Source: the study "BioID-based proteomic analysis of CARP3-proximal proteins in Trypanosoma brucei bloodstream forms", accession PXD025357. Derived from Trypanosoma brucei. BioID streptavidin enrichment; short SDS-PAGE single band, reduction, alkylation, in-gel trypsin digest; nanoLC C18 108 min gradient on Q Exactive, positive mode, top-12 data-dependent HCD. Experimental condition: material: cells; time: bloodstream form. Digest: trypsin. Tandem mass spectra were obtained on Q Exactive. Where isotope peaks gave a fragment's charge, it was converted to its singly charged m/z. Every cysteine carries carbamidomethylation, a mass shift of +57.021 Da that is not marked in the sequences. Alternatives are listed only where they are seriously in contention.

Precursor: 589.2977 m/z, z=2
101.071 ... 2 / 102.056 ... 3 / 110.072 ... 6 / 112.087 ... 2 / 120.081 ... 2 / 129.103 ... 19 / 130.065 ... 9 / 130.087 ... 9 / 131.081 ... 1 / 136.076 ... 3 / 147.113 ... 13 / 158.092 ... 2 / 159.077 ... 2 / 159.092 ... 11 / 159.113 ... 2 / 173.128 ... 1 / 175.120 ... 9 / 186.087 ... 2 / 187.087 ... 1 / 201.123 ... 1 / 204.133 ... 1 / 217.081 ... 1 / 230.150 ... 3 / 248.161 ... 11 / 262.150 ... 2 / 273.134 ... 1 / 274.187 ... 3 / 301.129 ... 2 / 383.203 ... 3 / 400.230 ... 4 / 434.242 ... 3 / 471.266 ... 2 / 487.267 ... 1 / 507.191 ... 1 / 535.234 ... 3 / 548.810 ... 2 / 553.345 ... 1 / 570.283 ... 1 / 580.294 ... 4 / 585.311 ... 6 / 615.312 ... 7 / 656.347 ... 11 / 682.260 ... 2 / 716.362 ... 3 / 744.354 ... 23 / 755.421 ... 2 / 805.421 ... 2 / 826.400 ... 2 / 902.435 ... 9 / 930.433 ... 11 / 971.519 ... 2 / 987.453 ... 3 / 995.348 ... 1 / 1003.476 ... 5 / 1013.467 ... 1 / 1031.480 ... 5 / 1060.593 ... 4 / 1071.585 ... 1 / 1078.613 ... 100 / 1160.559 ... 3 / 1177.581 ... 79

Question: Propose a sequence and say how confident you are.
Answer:
  RLSEEEWTK 0.98

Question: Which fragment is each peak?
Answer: 102.056 (imm. E), 112.087 (imm. R-17), 129.103 (y1-18), 130.087 (y1-17), 147.113 (y1), 159.092 (imm. W), 230.150 (y2-18), 248.161 (y2), 434.242 (y3), 580.294 (precursor-18^2), 615.312 (b5), 716.362 (a6), 744.354 (b6), 902.435 (a7), 930.433 (b7), 1003.476 (y8-18), 1013.467 (b8-18), 1031.480 (b8), 1177.581 (precursor)

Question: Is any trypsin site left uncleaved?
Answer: missed=1; after R1.

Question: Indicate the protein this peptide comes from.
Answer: Nodulin-like domain-containing protein (Tb03.26J7.160, Q580N1), residues 213 to 221 (shared; other genes: 4).